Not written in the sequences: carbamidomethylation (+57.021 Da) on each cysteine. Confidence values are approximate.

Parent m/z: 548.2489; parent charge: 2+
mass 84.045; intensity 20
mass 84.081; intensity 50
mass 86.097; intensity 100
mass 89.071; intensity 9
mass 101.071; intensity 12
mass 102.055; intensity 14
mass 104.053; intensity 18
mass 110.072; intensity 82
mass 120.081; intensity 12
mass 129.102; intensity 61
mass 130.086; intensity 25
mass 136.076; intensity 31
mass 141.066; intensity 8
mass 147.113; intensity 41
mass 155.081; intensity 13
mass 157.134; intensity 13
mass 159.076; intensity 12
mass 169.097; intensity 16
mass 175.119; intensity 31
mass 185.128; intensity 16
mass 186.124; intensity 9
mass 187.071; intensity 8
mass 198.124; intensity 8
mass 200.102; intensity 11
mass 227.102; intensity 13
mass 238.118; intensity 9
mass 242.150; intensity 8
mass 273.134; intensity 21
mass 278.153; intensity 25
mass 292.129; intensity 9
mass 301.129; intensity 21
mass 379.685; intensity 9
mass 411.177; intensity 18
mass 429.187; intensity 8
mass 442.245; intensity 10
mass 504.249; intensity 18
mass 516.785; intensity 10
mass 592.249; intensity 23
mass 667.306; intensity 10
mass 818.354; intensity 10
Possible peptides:
#1 HYQYPEMK - confident, 99%
Theoretical neutral mass: 1094.4855 Da; Precursor mass error: -2.1 ppm; Explained intensity: 63%; Bond coverage: 5 of 7; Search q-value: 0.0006; Protein match: ATP-binding cassette sub-family E member 1 (ABCE1, A0A671TQV9); Protein positions: 420-427; Taxon: Sparus aurata; Precursor neutral mass: 1094.483 Da; Order taken from the database: H1-Y2, P5-E6
Ion assignments:
- 147.11: y1
- 278.15: y2
- 504.25: y4
- 667.31: y5
- 301.13: b2
- 429.19: b3
- 592.25: b4
- 818.35: b6
- 129.10: y1-H2O
- 130.09: y1-NH3
- 411.18: b3-H2O
- 273.13: a2
- 227.10: int(PE)
- 292.13: int(YQ)
- 84.05: imm E-H2O
- 84.08: imm K-NH3
- 101.07: imm Q
- 102.06: imm E
- 104.05: imm M
- 110.07: imm H
- 136.08: imm Y

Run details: Taxonomy: Sparus aurata. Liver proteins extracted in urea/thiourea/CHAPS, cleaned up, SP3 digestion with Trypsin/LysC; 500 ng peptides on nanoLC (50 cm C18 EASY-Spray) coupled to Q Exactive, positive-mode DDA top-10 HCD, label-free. Sample conditions: material: liver; trial: overcrowding; time: 54 days. The protease here was trypsin. What were the spectra measured on? Q Exactive.